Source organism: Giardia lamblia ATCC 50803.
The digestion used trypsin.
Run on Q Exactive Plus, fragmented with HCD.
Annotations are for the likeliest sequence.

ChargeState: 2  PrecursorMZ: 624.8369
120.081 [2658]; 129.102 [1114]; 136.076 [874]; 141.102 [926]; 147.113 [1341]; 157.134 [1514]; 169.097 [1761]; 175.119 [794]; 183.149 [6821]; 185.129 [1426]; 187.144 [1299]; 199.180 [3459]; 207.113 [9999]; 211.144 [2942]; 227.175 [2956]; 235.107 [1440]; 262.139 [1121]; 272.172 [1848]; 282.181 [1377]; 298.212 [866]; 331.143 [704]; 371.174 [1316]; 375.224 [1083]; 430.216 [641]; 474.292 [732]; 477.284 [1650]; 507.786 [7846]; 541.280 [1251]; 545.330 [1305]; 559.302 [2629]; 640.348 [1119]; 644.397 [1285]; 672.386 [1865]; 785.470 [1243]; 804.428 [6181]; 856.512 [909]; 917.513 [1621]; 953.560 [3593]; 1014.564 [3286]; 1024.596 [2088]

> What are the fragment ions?
imm. F: 120.081
y1-H2O: 129.102
y1: 147.113
PI-CO internal: 183.149
a2: 207.113
PI internal: 211.144
b2: 235.107
y2: 262.139
C[Carbamidomethyl]VA internal: 331.143
PIC[Carbamidomethyl] internal: 371.174
y3: 375.224
y4: 474.292
y9++: 507.786
PIC[Carbamidomethyl]VA internal: 541.280
y5: 545.330
PIC[Carbamidomethyl]VAV internal: 640.348
y6: 644.397
y7: 804.428
y8: 917.513
y9: 1014.564

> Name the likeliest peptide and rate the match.
SFPIC[Carbamidomethyl]VAVLDK 0.99

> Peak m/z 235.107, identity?
What appears at m/z 235.107 is b2, namely the first 2 residues (SF), charge 1+.

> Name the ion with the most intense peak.
The ion a2 gives the peak at m/z 207.113; it corresponds to the first 2 residues (SF), charge 1+, minus CO.